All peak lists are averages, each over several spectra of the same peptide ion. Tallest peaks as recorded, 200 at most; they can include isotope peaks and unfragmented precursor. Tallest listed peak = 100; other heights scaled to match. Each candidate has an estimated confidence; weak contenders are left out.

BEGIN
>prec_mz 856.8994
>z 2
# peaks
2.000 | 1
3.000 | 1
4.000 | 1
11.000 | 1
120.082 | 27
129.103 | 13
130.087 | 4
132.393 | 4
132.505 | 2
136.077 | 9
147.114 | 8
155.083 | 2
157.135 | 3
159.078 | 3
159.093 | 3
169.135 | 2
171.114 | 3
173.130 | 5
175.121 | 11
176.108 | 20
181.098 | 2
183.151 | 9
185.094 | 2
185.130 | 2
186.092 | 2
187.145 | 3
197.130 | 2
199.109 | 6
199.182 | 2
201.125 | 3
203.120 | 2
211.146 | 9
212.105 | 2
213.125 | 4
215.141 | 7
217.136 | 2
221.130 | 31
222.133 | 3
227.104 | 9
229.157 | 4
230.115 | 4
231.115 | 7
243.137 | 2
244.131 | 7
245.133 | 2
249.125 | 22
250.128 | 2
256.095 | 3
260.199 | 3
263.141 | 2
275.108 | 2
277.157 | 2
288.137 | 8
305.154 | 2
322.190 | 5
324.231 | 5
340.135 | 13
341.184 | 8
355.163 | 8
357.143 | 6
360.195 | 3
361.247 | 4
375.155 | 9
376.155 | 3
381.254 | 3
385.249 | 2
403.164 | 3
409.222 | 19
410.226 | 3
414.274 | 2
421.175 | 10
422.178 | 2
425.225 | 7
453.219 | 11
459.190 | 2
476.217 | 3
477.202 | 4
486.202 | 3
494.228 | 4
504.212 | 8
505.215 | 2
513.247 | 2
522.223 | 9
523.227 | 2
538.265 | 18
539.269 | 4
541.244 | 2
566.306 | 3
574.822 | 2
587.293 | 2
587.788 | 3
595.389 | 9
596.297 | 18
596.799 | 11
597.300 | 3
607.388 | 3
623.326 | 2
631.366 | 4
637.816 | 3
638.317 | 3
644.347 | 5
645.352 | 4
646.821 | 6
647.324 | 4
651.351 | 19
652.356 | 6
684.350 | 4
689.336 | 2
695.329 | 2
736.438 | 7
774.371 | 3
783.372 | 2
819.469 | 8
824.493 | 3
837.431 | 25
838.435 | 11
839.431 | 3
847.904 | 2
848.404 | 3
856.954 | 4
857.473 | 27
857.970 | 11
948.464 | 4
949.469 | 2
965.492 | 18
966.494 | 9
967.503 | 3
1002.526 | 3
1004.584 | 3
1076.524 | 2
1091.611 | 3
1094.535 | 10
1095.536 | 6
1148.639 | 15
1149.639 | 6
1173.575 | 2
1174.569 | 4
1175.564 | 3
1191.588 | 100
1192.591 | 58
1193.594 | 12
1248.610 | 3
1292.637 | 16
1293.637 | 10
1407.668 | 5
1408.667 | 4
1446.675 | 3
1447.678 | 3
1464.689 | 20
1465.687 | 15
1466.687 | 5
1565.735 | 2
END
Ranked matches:
1. FTGDTPEQWLESFR (prob. 99%)
Theoretical neutral mass: 1711.7842 Da
Peak assignments: y9 = 1191.588, y9 13C = 1192.591, a2 = 221.130, F immonium = 120.082, y6 = 837.431, b2 = 249.125, y12 = 1464.689, y5 = 651.351, y3 = 409.222, y9^2 = 596.297, y7 = 965.492, y4 = 538.265, y10 = 1292.637, y12 13C = 1465.687, y9 13C2 = 1193.594, y9^2 13C = 596.799, y1 = 175.121, y6 13C = 838.435, y10 13C = 1293.637, y8 = 1094.535, b4 = 421.175, b5 = 522.223, int(TGDT) = 375.155, int(PE) = 227.104, y7 13C = 966.494, int(PEQ) = 355.163, b5-18 = 504.212, b3-18 = 288.137, b2-18 = 231.115, int(LE-28) = 215.141, y5 13C = 652.356, y10^2 = 646.821, y8 13C = 1095.536, int(TP) = 199.109, y11 = 1407.668, y12 13C2 = 1466.687, y2 = 322.190, y7-17 = 948.464, y4 13C = 539.269, y9-17 = 1174.569, y10^2 13C = 647.324, a5 = 494.228, y11 13C = 1408.667, W immonium = 159.093, y10-18^2 = 637.816, y9^2 13C2 = 597.300, a2 13C = 222.133, y9-17^2 = 587.788, y3 13C = 410.226, b4-18 = 403.164, y6 13C2 = 839.431, int(TP-28) = 171.114, y12-18 = 1446.675, int(TG) = 159.078, y13-18^2 = 774.371, parent-18^2 13C = 848.404, int(TGDT) 13C = 376.155, y7 13C2 = 967.503, y10-18^2 13C = 638.317, y12-18 13C = 1447.678, y9-17 13C = 1175.564, b2 13C = 250.128, y9-18 = 1173.575, y7-17 13C = 949.469, y13^2 = 783.372, int(PEQW) = 541.244, y9-18^2 = 587.293, parent-18^2 = 847.904, y8-18 = 1076.524, int(TP-18) = 181.098, b5 13C = 523.227, b5-18 13C = 505.215, y13 = 1565.735, int(LE) = 243.137, y11-18^2 = 695.329, b4 13C = 422.178

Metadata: The analysed material came from Escherichia coli. MS/MS fragmentation: HCD.